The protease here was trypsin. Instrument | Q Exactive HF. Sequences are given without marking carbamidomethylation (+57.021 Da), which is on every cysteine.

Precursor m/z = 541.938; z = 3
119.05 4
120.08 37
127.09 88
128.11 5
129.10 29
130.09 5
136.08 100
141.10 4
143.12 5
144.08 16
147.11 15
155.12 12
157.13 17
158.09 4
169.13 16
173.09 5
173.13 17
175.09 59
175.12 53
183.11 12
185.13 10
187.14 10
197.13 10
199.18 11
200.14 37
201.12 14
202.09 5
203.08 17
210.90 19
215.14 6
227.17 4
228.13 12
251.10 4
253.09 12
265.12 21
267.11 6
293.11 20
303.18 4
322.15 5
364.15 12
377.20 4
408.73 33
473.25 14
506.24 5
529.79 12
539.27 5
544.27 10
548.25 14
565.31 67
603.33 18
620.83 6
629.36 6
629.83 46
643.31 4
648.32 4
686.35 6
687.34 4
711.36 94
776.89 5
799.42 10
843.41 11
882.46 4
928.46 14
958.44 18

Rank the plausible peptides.
AMYEALEGRPMTVR
Est. probability: 99%

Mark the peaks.
136.08: immonium Y, 157.13: internal-AL-28, 158.09: y1-17, 173.13: internal-TV-28, 175.09: a2, 175.12: y1, 183.11: internal-TV-18, 185.13: internal-AL, 201.12: internal-TV, 203.08: b2, 265.12: internal-YE-28, 293.11: internal-YE, 364.15: internal-YEA, 408.73: y7^2+, 473.25: y8^2+, 529.79: y9^2+, 565.31: y10^2+, 603.33: y5, 620.83: y11-18^2+, 629.83: y11^2+, 711.36: y12^2+, 799.42: y7-17, 928.46: y8-17

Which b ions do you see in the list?
b2.

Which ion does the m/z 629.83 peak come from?
The peak at m/z 629.83 is y11^2+: the last 11 residues (EALEGRPMTVR), charge 2+.